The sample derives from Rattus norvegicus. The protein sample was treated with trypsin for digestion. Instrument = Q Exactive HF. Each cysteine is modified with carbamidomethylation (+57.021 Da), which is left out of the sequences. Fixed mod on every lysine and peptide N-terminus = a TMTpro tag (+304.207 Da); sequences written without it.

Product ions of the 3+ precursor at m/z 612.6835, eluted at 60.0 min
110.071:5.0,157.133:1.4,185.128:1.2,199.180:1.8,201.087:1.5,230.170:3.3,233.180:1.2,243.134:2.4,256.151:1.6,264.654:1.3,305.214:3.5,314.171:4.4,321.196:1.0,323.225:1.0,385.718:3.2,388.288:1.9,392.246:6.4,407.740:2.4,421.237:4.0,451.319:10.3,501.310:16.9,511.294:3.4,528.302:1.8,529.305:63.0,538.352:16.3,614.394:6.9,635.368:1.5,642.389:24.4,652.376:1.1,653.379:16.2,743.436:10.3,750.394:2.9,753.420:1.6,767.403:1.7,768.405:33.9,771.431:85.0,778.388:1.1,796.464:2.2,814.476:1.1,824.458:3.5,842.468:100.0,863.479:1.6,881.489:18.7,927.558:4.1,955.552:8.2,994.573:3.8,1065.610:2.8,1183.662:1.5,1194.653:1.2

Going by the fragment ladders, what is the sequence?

The precursor appears at m/z 612.6835 with charge 3+; its neutral mass is 1835.029 Da.

Here is the y series, read from the C-terminus and starting from water plus a proton (19.018):
y1 451.319: +432.301 = K(+304.21)
y2 538.352: +87.033 = S
y3 653.379: +115.027 = D
y4 768.405: +115.026 = D
y5 881.489: +113.084 = L/I
y6 994.573: +113.084 = L/I
y7 1065.610: +71.037 = A
y8 1194.653: +129.043 = E
Remainder from the last y ion to MH+: 641.38 = an unresolved gap

b ladder, starting at 1.007 for a proton, read from the N-terminus:
b1 392.246: +391.239 = S with the terminal +304.21
b2 529.305: +137.059 = H
b3 642.389: +113.084 = L/I
b4 771.431: +129.042 = E
b5 842.468: +71.037 = A
b6 955.552: +113.084 = L/I
b8 1183.662: +228.110 = a gap that could be D + L/I, or E + V, or M + P
Remainder from the last b ion to MH+ minus water: 634.36 = an unresolved gap

Assigned peptide SHLEALLDDSK, theoretical mass 1835.029 Da. The steps do not tell L from I, so the letters chosen there are not shown by the ladders.

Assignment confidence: near certain, 99%
Labelled peaks:
110.07 Imm-H
157.13 int AL-CO
185.13 int AL
201.09 int EA
243.13 int LE
256.15 b2-H2O^2+
305.21 whole tag
314.17 int LEA
392.25 b1
451.32 y1
501.31 a2
511.29 b2-H2O
529.31 b2
538.35 y2
614.39 a3
635.37 y3-H2O
642.39 b3
653.38 y3
743.44 a4
750.39 y4-H2O
753.42 b4-H2O
768.41 y4
771.43 b4
814.48 a5
824.46 b5-H2O
842.47 b5
863.48 y5-H2O
881.49 y5
927.56 a6
955.55 b6
994.57 y6
1065.61 y7
1183.66 b8
1194.65 y8